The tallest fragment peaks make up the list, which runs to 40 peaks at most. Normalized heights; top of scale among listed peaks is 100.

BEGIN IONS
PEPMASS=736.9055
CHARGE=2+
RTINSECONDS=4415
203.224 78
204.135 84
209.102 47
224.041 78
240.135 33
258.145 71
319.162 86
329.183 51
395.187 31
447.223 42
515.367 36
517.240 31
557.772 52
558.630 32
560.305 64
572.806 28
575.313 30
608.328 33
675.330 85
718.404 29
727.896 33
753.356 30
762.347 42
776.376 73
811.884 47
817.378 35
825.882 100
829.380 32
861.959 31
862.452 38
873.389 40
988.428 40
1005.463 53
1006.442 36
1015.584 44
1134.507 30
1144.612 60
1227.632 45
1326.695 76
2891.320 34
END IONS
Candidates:
#1 SGLAEEEIERLVK (0.99)
Modified residues: none | Molecular formula: C63H109N17O23 | Precursor mass error: +5.6 ppm | Intensity explained: 31% | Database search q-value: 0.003 | Source protein: Chaperone protein DnaK (dnaK, A0A2Z6AVA5) | Specificity: one end was not made by the enzyme | Order not shown by the fragments: S1-L3, E6-I8
Fragment ions: 515.367 y4, 1015.584 y8, 1144.612 y9, 572.806 y9^2, 608.328 y10^2, 258.145 b3, 329.183 b4, 829.380 b8, 557.772 b10^2, 1227.632 b11, 1326.695 b12, 240.135 b3-H2O, 727.896 precursor-H2O^2

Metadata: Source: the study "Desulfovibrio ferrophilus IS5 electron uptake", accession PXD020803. Sample species: Desulfovibrio ferrophilus. Experimental condition: strain: IS5; material: whole cells. The digestion used trypsin. Note that the instrument was Q Exactive HF.